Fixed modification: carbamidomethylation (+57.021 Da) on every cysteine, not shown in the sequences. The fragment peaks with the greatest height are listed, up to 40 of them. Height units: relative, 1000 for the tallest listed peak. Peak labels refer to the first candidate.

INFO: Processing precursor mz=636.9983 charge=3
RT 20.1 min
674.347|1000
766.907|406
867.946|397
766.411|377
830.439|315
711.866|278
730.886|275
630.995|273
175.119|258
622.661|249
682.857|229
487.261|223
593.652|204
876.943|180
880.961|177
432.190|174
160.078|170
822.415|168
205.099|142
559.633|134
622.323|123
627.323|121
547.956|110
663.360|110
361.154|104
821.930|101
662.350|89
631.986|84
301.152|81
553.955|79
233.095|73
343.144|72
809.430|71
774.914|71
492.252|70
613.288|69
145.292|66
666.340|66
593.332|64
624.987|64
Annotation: 175.119 (y1), 487.261 (y5), 492.252 (y9^2), 682.857 (y12^2), 774.914 (y14^2), 559.633 (y15^3), 233.095 (b2), 361.154 (b3), 432.190 (b4), 711.866 (b12^2), 867.946 (b16^2), 674.347 (y12-NH3^2), 730.886 (y13-NH3^2), 766.411 (y14-NH3^2), 880.961 (y16-NH3^2), 343.144 (b3-H2O), 205.099 (a2), 630.995 (p-H2O^3), 301.152 (int TQA), 766.907 (y14-NH3^2+i)
Top candidate: MTQALPRQPQRDASPGR (90%)
Elemental formula: C78H133N29O25S; Theoretical neutral mass: 1907.9748 Da; Mass error: -0.9 ppm; Source protein: Synapsin-1 (Syn1, O88935); Protein positions: 414-430; Stretches of unproven order: M1-T2, P6-Q8, P9-D12, A13-G16

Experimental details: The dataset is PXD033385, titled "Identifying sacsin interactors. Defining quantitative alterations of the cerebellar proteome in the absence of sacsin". Species listed for the study: Homo sapiens and Mus musculus. Recorded for this sample: strain: C57BL/6; material: cerebellum; genotype: wild type; extract: whole tissue lysate (8 M urea); method: Orbitrap Exploris 480. Proteins were digested with trypsin. How were the ions fragmented? By HCD.